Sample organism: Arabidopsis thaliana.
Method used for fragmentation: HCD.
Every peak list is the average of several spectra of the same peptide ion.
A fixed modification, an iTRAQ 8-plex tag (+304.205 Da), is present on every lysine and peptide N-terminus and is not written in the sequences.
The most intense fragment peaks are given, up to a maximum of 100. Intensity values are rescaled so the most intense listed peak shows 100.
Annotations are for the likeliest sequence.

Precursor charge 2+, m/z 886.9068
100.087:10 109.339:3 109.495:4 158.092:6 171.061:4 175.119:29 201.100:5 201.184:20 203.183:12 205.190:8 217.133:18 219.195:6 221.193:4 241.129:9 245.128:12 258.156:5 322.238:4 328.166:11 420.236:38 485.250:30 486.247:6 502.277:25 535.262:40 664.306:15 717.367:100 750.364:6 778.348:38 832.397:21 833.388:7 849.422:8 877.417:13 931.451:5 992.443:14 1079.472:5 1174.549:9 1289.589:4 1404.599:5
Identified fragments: 175.119: y1 | 420.236: b1 | 535.262: b2 | 664.306: b3 | 778.348: b4 | 877.417: b5 | 992.443: b6 | 1079.472: b7 | 158.092: y1-NH3 | 258.156: y2-CH4SO | 502.277: y4-CH4SO | 717.367: y6-CH4SO | 832.397: y7-CH4SO | 931.451: y8-CH4SO | 1174.549: y10-CH4SO | 750.364: a4 | 849.422: a5 | 833.388: y7-CH4SO+i
Interpretation: DDENVN(deam)SQPFM(ox)R [firm]
Elemental formula: C66[13C]7H113N20[15N]O28S
Intensity explained: 68%
Order not fixed by the main ion series: Q8-M11